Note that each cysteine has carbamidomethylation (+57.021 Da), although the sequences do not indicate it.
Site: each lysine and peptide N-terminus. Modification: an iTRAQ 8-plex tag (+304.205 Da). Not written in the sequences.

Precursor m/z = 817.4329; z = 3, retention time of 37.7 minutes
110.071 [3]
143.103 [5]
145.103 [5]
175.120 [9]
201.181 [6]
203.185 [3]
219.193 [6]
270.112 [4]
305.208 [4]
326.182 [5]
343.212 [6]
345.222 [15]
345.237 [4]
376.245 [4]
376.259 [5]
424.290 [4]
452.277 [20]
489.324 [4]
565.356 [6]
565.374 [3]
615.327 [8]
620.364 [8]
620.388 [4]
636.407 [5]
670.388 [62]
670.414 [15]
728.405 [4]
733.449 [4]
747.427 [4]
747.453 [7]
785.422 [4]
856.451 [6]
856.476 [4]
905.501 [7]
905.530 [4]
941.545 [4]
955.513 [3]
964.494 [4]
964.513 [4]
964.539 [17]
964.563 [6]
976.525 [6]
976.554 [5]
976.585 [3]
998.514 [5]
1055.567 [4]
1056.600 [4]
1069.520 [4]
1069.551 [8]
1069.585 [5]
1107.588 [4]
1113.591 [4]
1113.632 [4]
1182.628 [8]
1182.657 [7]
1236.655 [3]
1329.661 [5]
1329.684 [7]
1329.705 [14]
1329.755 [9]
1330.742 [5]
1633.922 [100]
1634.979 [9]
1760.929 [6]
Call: AIMIGDAMETGTVQINSAPAR (secure, 99%)
Chemical formula: C96[13C]7H176N29[15N]O34S2
Theoretical neutral mass: 2449.2612 Da
Matched intensity: 15%
Backbone bonds with an ion: 15 of 20
From protein: NADP-dependent glyceraldehyde-3-phosphate dehydrogenase (Ahy_B01g055207, A0A445AVK1)
Organism: Arachis hypogaea
Precursor neutral mass: 2449.277 Da
Order not fixed by the main ion series: G5-D6, E9-T10, N16-A18, P19-A20
Matched peaks: 175.12: y1 +R, 343.21: y3 +PA, 615.33: y6 +NSA, 728.41: y7 +I, 856.48: y8 +Q, 955.51: y9 +V, 1056.60: y10 +T, 1113.59: y11 +G, 376.25: b1 +A, 489.32: b2 +I, 620.36: b3 +M, 733.45: b4 +I, 905.50: b6 +GD, 976.55: b7 +A, 1107.59: b8 +M, 326.18: y3-NH3

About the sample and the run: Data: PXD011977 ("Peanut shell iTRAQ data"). The material is from Arachis hypogaea. Sample details: run type: fraction series; material: shell; extract: high-pH reversed-phase peptide fraction; itraq channels: mixed treatment conditions. The peptides result from digestion with trypsin. The mass spectrometer used for acquisition was TripleTOF 5600.